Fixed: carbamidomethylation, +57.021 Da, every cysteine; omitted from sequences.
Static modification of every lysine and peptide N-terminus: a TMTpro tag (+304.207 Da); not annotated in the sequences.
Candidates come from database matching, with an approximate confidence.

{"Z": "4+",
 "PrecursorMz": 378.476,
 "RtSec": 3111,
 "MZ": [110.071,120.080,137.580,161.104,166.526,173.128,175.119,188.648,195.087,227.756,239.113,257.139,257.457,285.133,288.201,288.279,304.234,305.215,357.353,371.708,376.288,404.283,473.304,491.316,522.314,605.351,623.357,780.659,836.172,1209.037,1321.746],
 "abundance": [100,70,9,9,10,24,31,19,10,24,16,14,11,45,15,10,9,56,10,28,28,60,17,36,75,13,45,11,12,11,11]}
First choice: VSLFHTPHLR - 0.99
Modifications: only the fixed ones; Molecular formula: C64[13C]7H112N18[15N]2O16; Monoisotopic mass: 1509.8741 Da; Cleavages seen: 6 of 9; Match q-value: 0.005; Protein: CDP-diacylglycerol--glycerol-3-phosphate 3-phosphatidyltransferase, mitochondrial (PGS1, Q32NB8); Precursor neutral mass: 1509.875 Da
Labelled peaks:
110.071  imm. H
120.080  imm. F
175.119  y(1)
239.113  int HT
257.139  int FH-CO
285.133  int FH
288.201  y(2)
305.215  whole tag
371.708  y(6)-H2O²⁺
376.288  a(1)
404.283  b(1)
473.304  b(2)-H2O
491.316  b(2)
522.314  y(4)
605.351  y(5)-H2O
623.357  y(5)

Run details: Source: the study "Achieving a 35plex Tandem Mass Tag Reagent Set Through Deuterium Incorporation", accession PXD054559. Origin (species): Homo sapiens. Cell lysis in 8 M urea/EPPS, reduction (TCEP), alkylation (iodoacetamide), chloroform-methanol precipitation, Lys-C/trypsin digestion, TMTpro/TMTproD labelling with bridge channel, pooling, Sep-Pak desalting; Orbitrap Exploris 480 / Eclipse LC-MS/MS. The peptides result from digestion with trypsin. Fragmentation mode: HCD.